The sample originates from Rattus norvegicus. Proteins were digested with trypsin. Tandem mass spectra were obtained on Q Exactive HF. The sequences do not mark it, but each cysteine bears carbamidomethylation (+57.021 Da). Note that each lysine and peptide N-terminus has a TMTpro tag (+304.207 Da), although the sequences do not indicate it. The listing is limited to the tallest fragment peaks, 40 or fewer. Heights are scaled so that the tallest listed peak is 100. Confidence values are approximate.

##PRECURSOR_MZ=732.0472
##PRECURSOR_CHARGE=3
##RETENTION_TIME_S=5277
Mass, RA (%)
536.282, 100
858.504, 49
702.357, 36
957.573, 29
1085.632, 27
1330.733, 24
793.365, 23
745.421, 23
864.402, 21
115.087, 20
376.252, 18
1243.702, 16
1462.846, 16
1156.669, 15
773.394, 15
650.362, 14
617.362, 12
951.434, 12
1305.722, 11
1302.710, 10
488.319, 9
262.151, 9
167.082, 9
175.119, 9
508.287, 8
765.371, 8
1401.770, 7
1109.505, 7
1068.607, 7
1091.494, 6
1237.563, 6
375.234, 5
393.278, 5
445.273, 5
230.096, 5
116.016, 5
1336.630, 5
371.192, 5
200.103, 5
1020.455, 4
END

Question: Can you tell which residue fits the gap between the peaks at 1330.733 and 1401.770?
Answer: The step is 71.037; alanine (A) has residue mass 71.037 and matches it.

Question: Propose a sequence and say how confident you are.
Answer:
* ACPCASSAQVLQELLSR, 99%

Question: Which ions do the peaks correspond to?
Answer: 175.119: y1, 262.151: y2, 375.234: y3, 488.319: y4, 617.362: y5, 745.421: y6, 858.504: y7, 957.573: y8, 1085.632: y9, 1156.669: y10, 1243.702: y11, 1330.733: y12, 1401.770: y13, 376.252: b1, 536.282: b2, 793.365: b4, 864.402: b5, 951.434: b6, 1109.505: b8, 1237.563: b9, 1336.630: b10, 1068.607: y9-NH3, 1020.455: b7-H2O, 1091.494: b8-H2O, 508.287: a2, 765.371: a4, 200.103: int(AQ), 371.192: int(LQE)

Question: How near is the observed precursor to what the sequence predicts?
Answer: Expected m/z 732.0475; deviation -0.4 ppm.

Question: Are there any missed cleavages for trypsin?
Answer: Missed cleavages: none.